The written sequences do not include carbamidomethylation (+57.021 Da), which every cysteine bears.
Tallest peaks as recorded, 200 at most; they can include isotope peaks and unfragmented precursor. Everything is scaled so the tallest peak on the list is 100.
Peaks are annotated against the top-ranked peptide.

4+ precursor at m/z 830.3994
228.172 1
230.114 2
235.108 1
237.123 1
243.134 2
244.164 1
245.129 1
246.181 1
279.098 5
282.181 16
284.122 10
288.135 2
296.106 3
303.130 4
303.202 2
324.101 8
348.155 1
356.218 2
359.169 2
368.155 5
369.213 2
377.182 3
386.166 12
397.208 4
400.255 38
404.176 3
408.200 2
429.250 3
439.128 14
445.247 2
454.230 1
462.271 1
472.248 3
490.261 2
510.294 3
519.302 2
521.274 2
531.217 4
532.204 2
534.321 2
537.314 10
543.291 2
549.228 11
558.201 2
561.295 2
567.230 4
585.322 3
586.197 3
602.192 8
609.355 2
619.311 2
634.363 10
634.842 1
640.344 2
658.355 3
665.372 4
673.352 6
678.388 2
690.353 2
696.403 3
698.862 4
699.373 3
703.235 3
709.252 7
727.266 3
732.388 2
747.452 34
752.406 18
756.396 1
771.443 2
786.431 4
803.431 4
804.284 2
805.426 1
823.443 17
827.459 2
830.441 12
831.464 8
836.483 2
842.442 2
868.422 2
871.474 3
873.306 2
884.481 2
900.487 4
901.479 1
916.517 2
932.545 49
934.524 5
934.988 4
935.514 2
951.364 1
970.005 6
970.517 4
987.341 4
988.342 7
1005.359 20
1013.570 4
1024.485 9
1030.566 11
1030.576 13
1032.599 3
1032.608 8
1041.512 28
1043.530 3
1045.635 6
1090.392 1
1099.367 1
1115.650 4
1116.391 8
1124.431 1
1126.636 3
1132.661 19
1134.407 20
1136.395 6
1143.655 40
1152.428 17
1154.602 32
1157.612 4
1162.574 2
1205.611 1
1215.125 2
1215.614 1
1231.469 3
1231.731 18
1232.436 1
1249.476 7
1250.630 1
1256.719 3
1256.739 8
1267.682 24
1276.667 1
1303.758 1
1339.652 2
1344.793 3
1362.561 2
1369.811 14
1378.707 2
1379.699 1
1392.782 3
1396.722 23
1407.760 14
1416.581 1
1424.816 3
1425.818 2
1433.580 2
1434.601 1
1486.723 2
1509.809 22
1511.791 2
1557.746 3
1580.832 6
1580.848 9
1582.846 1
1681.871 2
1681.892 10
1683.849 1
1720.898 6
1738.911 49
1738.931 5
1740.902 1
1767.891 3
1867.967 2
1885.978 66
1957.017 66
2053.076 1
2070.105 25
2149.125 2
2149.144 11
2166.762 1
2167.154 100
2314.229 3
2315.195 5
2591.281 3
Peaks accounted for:
y2 246.181
y3 303.202
y4 400.255
y5 537.314
y6 665.372
y7 752.406
y8 823.443
y9 1041.512
y10 1154.602
y11 1267.682
y12 1396.722
y12²⁺ 698.862
y13 1509.809
y14 1580.848
y15 1681.892
y15³⁺ 561.295
y16 1738.911
y17 1885.978
y18 1957.017
y19 2070.105
y20 2167.154
y21 2314.229
y21²⁺ 1157.612
y22²⁺ 1215.125
b3 303.130
b4 404.176
b6 727.266
b8 1005.359
b9 1152.428
b10 1249.476
b11 1362.561
y2-H2O 228.172
y8-H2O 805.426
y9-NH3 1024.485
y12-H2O 1378.707
y12-NH3²⁺ 690.353
y16-H2O 1720.898
y17-H2O 1867.967
y17-NH3²⁺ 934.988
y18-H2O²⁺ 970.005
y19-NH3 2053.076
y20-H2O 2149.144
b4-H2O 386.166
b5-H2O 549.228
b7-NH3 873.306
b8-H2O 987.341
b8-NH3 988.342
b9-H2O 1134.407
b10-H2O 1231.469
b12-NH3 1416.581
a9 1124.431
int(GTA) 230.114
int(LE) 243.134
int(FP) 245.129
int(YD) 279.098
int(PLA) 282.181
int(YC-CO) 296.106
int(YC) 324.101
int(LEL) 356.218
int(AFGT) 377.182
int(FPLA) 429.250
int(CYD) 439.128
int(LLW[Dioxidation]) 445.247
int(CYDF) 586.197
int(YCYD) 602.192
Top candidate: SNTTYCYDFPLAFGTALELLW[Dioxidation]ASQHPGVK (90%)
Modifications: dioxidation on W21; Formula: C152H220N36O46S; Monoisotopic mass: 3317.5703 Da; Precursor error: -0.5 ppm; Bond coverage: 24 of 28; Stretches of unproven order: S1-T3, Y5-C6, V28-K29

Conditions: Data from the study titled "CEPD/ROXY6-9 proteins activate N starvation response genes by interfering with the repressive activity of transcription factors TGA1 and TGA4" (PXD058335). Source organism: Arabidopsis thaliana. Sample conditions: strain: Col-0; material: root; treatment: biotin 150 µM, 1 h; extract: streptavidin pull-down of biotinylated proteins. The sample was digested using trypsin. What were the spectra measured on? Q Exactive HF. Fragment m/z values are singly charged equivalents where a charge could be assigned, and as recorded otherwise.